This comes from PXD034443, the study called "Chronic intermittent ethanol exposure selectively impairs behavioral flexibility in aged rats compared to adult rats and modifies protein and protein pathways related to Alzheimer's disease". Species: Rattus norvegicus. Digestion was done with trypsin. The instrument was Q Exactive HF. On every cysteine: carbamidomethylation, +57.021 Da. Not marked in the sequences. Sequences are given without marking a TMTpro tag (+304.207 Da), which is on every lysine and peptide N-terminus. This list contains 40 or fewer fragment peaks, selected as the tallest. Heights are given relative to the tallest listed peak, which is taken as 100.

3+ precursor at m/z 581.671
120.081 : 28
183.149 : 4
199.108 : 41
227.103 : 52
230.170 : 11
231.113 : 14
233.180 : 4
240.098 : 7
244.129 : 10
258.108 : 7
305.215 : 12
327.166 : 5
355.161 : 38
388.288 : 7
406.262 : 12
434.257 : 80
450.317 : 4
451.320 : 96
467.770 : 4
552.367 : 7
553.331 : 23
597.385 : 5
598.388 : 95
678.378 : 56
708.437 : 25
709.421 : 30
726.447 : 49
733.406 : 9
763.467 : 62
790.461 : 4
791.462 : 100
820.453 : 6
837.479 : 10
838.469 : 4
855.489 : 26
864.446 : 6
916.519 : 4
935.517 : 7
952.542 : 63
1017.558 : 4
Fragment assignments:
b4	791.462
y1	451.320
y2	598.388
b1	434.257
y5	952.542
a4	763.467
b3	678.378
internal-PE	227.103
y3	726.447
internal-PE-CO	199.108
internal-PEQ	355.161
y3-NH3	709.421
imm F	120.081
y4	855.489
y3-H2O	708.437
a2	553.331
tag ion	305.215
a1	406.262
y4-H2O	837.479
internal-EQ-H2O	240.098
y5-NH3	935.517
internal-EQ	258.108
y4-NH3	838.469
b6	1017.558
y5-H2O^2+	467.770
Best match: EFPIPEQFK - 99%
Formula: C71[13C]14H129N13[15N]4O21 | Calculated mass: 1741.9900 Da | Intensity explained: 91% | Backbone bonds with an ion: 7 of 8 | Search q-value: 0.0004 | Source protein: Adenylyl cyclase-associated protein 2 (Cap2, P52481) | Protein's organism: Rattus norvegicus | Order taken from the database: F2-P3